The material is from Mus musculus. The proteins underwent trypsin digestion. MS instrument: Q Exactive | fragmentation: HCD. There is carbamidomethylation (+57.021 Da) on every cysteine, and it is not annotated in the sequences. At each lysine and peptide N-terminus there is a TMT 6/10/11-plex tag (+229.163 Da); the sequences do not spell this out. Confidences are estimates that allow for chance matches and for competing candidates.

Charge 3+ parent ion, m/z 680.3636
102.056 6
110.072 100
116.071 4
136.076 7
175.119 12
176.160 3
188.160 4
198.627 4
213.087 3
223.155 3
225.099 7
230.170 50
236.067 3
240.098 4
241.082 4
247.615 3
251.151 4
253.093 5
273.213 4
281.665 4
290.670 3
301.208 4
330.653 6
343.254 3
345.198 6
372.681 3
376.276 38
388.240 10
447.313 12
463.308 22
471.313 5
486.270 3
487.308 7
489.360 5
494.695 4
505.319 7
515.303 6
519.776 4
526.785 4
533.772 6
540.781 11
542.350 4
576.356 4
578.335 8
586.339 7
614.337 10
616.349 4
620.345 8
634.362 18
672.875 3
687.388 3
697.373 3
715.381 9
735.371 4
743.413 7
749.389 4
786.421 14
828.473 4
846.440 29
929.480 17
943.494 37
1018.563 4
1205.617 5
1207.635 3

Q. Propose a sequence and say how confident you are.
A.
1. ASPETLDHLPDEEK (confident)

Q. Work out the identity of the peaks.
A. 102.056 = imm. E | 110.072 = imm. H | 213.087 = PD internal | 223.155 = HL-CO internal | 225.099 = DH-CO internal | 230.170 = cleaved tag | 251.151 = HL internal | 253.093 = DH internal | 273.213 = a1 | 301.208 = b1 | 376.276 = y1 | 388.240 = b2 | 487.308 = y2-H2O | 505.319 = y2 | 540.781 = b8²⁺ | 586.339 = a4 | 614.337 = b4 | 616.349 = y3-H2O | 634.362 = y3 | 687.388 = a5 | 697.373 = b5-H2O | 715.381 = b5 | 749.389 = y4 | 828.473 = b6 | 846.440 = y5 | 943.494 = b7

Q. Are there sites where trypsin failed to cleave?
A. No missed cleavages.